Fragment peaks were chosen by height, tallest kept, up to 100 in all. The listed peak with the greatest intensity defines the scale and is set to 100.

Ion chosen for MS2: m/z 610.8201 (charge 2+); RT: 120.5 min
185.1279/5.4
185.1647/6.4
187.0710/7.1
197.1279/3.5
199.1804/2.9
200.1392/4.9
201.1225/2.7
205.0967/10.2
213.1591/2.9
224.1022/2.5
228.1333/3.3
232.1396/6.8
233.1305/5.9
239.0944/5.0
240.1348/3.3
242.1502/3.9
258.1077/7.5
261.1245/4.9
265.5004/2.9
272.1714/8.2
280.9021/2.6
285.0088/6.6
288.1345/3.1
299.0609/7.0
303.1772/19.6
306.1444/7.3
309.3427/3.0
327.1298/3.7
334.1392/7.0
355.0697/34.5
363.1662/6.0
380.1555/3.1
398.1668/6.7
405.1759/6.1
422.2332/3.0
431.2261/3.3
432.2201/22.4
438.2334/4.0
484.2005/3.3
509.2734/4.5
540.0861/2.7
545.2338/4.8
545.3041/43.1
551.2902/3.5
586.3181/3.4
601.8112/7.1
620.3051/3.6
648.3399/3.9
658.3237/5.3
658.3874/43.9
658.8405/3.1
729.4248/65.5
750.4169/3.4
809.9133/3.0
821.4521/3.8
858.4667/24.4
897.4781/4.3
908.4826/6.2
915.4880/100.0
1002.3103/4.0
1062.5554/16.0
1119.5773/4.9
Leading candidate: TGFGEALLEAGR [99%]
Mods: none | Molecular formula: C53H85N15O18 | Precursor error: +4.9 ppm | Intensity explained: 70% | Bond coverage: 10 of 11 | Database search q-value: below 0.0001 | Residues whose order the peaks leave open: G11-R12
Annotated peaks:
| m/z | ion |
|---|---|
| 232.14 | y2 |
| 303.18 | y3 |
| 432.22 | y4 |
| 545.30 | y5 |
| 658.39 | y6 |
| 729.42 | y7 |
| 858.47 | y8 |
| 915.49 | y9 |
| 1062.56 | y10 |
| 1119.58 | y11 |
| 306.14 | b3 |
| 363.17 | b4 |
| 897.48 | y9-H2O |
| 551.29 | y11-H2O^2 |
| 288.13 | b3-H2O |
| 545.23 | b6-H2O |
| 658.32 | b7-H2O |
| 601.81 | precursor-H2O^2 |
| 185.13 | int AL |
| 187.07 | int GE |
| 205.10 | int GF |
| 258.11 | int GEA |
| 334.14 | int FGE |
| 405.18 | int FGEA |

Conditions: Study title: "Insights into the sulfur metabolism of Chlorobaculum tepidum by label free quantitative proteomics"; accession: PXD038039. This one is from Chlorobaculum tepidum TLS. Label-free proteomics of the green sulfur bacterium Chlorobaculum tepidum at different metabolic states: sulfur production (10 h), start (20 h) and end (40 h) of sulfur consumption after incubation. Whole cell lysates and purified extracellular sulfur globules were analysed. Digestion was done with trypsin. Fragmentation type: HCD.